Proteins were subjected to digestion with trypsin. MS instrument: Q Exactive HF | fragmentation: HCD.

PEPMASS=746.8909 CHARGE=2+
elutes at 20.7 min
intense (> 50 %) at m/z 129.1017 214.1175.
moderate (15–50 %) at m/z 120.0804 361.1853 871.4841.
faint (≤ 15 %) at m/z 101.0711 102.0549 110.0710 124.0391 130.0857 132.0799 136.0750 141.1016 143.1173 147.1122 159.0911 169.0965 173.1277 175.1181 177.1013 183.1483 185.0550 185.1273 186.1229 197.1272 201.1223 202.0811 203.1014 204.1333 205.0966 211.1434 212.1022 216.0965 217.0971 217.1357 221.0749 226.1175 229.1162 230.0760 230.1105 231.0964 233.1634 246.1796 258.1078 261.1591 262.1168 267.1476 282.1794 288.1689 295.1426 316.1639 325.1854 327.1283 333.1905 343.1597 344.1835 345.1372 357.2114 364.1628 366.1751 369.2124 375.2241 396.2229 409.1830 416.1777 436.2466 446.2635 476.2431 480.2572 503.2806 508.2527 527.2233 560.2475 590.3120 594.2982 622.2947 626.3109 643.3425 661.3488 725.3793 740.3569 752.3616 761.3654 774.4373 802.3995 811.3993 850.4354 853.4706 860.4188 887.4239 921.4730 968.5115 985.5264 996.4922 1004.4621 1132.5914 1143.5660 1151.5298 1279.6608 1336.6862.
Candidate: (+57.02)-VGFFNPIASGAEVK
Chance of being right: 90%
Formula: C69H105N17O20
Theoretical neutral mass: 1491.7722 Da
Precursor mass error: -3.3 ppm
Share of listed intensity explained: 74%
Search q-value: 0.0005
Order not shown by the fragments: none
Matched peaks: [(214.12, "b2"), (129.10, "a1"), (120.08, "imm. F"), (871.48, "y9"), (361.19, "b3"), (186.12, "a2"), (661.35, "y7"), (985.53, "y10"), (590.31, "y6"), (1132.59, "y11"), (183.15, "int. PI-CO"), (246.18, "y2"), (147.11, "y1"), (177.10, "int. GF-CO"), (262.12, "int. FN"), (1336.69, "y13"), (267.15, "int. FF-CO"), (503.28, "y5"), (333.19, "a3"), (130.09, "y1-NH3"), (1279.66, "y12"), (282.18, "int. PIA"), (211.14, "int. PI"), (345.14, "int. SGAE"), (201.12, "int. EV-CO"), (622.29, "b5"), (295.14, "int. FF"), (774.44, "y8"), (409.18, "int. FFN"), (357.21, "y3-H2O"), (508.25, "b4"), (480.26, "a4"), (325.19, "int. NPI"), (446.26, "y4"), (212.10, "int. NP"), (375.22, "y3"), (102.05, "imm. E"), (216.10, "int. ASG"), (436.25, "y9^2"), (205.10, "int. GF"), (258.11, "int. GAE"), (185.13, "int. IA"), (229.12, "int. EV"), (396.22, "int. NPIA"), (853.47, "y9-H2O"), (643.34, "y7-H2O"), (594.30, "a5"), (369.21, "int. PIAS")]